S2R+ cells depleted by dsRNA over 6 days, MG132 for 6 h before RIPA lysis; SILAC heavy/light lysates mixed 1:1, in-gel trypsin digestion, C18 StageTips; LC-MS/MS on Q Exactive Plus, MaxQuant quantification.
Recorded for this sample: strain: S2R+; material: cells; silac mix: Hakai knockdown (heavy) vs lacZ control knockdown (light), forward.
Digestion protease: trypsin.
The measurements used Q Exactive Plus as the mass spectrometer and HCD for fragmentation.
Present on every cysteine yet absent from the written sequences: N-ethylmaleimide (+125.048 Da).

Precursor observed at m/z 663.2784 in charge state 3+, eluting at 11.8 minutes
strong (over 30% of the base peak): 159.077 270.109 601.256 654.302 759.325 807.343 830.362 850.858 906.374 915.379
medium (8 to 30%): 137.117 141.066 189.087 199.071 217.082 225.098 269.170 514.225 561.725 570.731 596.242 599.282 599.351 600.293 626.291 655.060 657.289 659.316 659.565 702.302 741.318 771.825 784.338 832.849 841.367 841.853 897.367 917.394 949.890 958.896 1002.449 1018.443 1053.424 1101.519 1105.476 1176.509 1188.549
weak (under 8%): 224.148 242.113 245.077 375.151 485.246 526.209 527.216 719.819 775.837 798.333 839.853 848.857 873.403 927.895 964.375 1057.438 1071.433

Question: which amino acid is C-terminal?
Aspartate, written D.

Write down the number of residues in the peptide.
Length: 20 residues.

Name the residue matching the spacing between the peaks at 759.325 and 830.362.
With a residue mass of 71.037, alanine (A) matches the gap of 71.037.

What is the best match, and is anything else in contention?
ASESANDHASTSAGTSK(+8.01)DED
How sure: 99%
Alternatives: nothing close

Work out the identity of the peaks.
141.066 b2-H2O; 159.077 b2; 189.087 ST internal; 199.071 SE-H2O internal; 217.082 SE internal; 224.148 SK(+8.01) internal; 245.077 y2-H2O; 270.109 b3-H2O; 375.151 b4; 514.225 y4; 527.216 b11-H2O 2+; 570.731 b12-H2O 2+; 601.256 y5; 657.289 y13 2+; 702.302 y6; 741.318 y7-H2O; 759.325 y7; 771.825 y15 2+; 798.333 y16-H2O 2+; 807.343 y16 2+; 830.362 y8; 841.853 y17-H2O 2+; 850.858 y17 2+; 906.374 y18-H2O 2+; 915.379 y18 2+; 917.394 y9; 927.895 b19 2+; 949.890 y19-H2O 2+; 958.896 y19 2+; 1018.443 y10; 1053.424 b11-H2O; 1071.433 b11; 1105.476 y11; 1176.509 y12

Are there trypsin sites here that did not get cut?
No missed cleavages.

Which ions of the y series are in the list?
y4, y5, y6, y7, y8, y9, y10, y11, y12, y13, y15, y16, y17, y18 and y19.

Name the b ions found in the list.
b2, b4, b11 and b19.

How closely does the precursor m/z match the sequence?
Against the calculated m/z of 663.2783, the error is +0.2 ppm.